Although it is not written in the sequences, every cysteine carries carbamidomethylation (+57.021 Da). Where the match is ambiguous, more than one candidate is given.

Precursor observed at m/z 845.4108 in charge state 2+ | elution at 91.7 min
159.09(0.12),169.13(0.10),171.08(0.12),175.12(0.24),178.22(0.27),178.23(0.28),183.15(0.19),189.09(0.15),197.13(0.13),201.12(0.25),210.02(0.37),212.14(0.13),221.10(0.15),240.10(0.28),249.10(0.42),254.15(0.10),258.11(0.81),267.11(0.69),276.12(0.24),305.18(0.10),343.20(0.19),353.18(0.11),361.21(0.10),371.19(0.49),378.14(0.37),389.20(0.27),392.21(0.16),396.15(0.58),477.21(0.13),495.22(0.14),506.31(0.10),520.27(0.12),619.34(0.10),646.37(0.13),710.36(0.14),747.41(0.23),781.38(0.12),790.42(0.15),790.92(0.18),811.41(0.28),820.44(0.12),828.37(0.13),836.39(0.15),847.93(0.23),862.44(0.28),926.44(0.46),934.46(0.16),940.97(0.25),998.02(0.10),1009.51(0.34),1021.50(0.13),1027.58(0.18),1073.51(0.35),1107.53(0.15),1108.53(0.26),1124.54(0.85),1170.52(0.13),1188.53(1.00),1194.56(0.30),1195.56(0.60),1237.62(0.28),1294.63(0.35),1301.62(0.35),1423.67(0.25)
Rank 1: STSLIDFDTGM[+15.9949]IAFR (0.99)
Mods: oxidation on M11 | Molecular formula: C74H116N18O25S | Precursor mass error: -0.5 ppm | Protein match: Uncharacterized protein (A0A8W8KGJ0) | Precursor neutral mass: 1688.807 Da | Residues the ladder does not order: S1-T2, G10-M11, I12-F14
Ions assigned:
1188.53 y10
1124.54 y10-CH4SO
258.11 b3-H2O
371.19 b4-H2O
926.44 y8
1301.62 y11
1073.51 y9
1009.51 y9-CH4SO
1237.62 y11-CH4SO
862.44 y8-CH4SO
811.41 y7
389.20 b4
175.12 y1
276.12 b3
747.41 y7-CH4SO
189.09 b2
710.36 y6
1170.52 y10-H2O
646.37 y6-CH4SO
171.08 b2-H2O
361.21 a4
506.31 y4

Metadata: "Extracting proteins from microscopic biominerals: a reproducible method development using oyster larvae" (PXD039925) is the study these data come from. Sample source (organism): Magallana hongkongensis. Sample details: material: larval shell; time: larva. The proteins underwent trypsin digestion. How were the spectra acquired? On Orbitrap Fusion Lumos, using HCD.